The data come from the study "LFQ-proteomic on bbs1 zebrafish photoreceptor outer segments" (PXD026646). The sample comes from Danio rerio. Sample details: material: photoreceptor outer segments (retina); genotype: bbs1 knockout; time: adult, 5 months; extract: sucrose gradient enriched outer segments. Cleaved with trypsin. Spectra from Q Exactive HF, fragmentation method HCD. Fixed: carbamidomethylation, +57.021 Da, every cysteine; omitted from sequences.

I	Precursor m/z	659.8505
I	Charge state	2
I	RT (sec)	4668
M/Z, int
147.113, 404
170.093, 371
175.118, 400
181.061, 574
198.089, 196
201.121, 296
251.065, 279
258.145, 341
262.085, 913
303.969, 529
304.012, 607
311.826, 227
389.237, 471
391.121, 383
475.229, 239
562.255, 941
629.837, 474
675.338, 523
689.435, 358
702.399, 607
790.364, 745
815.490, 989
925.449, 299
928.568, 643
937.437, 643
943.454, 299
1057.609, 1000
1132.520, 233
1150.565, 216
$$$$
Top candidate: NM[Oxidation]ELLDVVIEK
Assignment confidence: near certain, 99%
Molecular formula: C57H99N13O20S | Theoretical neutral mass: 1317.6850 Da | Mass error: +1.1 ppm | Matched intensity: 42% | Backbone bonds with an ion: 6 of 10 | Protein: Potassium voltage-gated channel subfamily B member 2 (kcnb2a, A0A8M2BAM8) | Protein positions: 460-470 | Precursor neutral mass: 1317.686 Da
Marked peaks:
ion	m/z
y9	1057.609
y7	815.490
b2	262.085
y8	928.568
y6	702.399
y3	389.237
y1	147.113
b3	391.121
y2-H2O	258.145
b2-CH4SO	198.089